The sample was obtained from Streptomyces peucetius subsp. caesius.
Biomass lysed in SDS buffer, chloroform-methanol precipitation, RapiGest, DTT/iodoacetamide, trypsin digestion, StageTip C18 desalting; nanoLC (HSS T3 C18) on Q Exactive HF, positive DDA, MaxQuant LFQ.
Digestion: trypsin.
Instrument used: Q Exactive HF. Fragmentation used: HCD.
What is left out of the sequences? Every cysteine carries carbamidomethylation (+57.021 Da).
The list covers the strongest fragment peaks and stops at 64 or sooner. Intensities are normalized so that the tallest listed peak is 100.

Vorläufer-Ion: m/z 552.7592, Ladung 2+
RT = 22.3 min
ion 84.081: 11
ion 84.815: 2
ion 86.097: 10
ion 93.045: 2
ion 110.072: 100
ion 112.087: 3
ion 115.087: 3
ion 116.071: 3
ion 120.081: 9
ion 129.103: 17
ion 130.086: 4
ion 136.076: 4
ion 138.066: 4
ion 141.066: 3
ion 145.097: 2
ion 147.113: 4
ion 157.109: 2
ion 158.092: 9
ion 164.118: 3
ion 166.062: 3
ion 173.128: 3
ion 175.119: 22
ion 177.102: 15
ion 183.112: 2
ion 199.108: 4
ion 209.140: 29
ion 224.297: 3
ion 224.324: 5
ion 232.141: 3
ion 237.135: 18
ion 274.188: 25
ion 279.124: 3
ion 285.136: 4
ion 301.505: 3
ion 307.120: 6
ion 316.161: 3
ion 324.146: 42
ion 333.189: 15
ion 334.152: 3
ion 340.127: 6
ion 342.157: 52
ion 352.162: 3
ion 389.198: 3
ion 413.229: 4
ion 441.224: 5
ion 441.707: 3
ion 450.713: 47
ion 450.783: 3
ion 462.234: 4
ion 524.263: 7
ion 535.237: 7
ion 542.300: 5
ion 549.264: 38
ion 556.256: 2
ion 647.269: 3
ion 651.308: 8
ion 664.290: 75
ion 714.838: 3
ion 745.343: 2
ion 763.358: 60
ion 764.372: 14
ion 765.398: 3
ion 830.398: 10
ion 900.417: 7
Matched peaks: immonium H (110.072), immonium R-NH3 (112.087), immonium F (120.081), y1-H2O (157.109), y1-NH3 (158.092), y1 (175.119), a2 (177.102), internal HV-CO (209.140), y2 (232.141), internal HV (237.135), internal FH (285.136), y3-NH3 (316.161), b3-H2O (324.146), y3 (333.189), b3 (342.157), internal HVD (352.162), a4 (413.229), b4 (441.224), y8-H2O^2 (441.707), y8^2 (450.713), y4 (462.234), y5 (549.264), b5 (556.256), y6-NH3 (647.269), y6 (664.290), y7-H2O (745.343), y7 (763.358), y8 (900.417)
Sequences that fit:
* GFHVDSETGR | 99%
Chemical formula: C46H69N15O17
Theoretical neutral mass: 1103.4996 Da
Precursor error: +3.9 ppm
Intensity explained: 74%
Bond coverage: 8 of 9
Measured neutral mass: 1103.504 Da
Order not fixed by the main ion series: G1-F2